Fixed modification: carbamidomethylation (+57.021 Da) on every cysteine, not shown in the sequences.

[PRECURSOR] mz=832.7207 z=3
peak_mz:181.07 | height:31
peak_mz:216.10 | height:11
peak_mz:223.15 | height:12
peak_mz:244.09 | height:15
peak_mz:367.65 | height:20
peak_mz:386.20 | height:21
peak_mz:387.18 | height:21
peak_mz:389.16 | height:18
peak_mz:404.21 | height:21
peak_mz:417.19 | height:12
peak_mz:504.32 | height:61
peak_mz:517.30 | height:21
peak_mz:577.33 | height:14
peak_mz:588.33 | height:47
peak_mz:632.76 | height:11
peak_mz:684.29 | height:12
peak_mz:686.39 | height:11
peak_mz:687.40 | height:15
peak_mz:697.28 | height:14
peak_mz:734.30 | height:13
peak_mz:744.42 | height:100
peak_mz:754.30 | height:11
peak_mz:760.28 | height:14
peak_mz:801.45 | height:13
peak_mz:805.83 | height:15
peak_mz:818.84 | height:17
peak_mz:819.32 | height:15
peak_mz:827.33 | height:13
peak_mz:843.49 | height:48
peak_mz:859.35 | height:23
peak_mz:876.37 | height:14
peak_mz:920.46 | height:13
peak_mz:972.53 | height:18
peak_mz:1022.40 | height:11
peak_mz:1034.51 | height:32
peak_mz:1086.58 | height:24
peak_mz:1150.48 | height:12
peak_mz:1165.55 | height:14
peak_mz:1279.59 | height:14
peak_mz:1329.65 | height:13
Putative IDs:
#1 [Carbamyl]-HIDCAHVYQNENEVGVAIQEK - 99%
Theoretical neutral mass: 2495.1499 Da
Precursor mass error: -3.9 ppm
Share of listed intensity explained: 60%
Backbone bonds with an ion: 12 of 20
Taxon: Homo sapiens
Neutral mass: 2495.140 Da
Labelled peaks:
ion	m/z
b(1)	181.07
internal NE-CO	216.10
internal NE	244.09
y(3)-H2O	386.20
y(3)-NH3	387.18
b(6) 2+	389.16
y(3)	404.21
y(4)	517.30
y(5)	588.33
b(10)-NH3 2+	632.76
y(6)	687.40
b(11)-NH3 2+	697.28
y(7)	744.42
b(12)-NH3 2+	754.30
b(13) 2+	827.33
y(8)	843.49
b(7)	876.37
y(9)	972.53
y(10)	1086.58
b(9)-NH3	1150.48
y(12)	1329.65

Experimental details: The specimen is from Homo sapiens. Experimental condition: material: glioblastoma cell line cells. Ion dissociation was performed by HCD.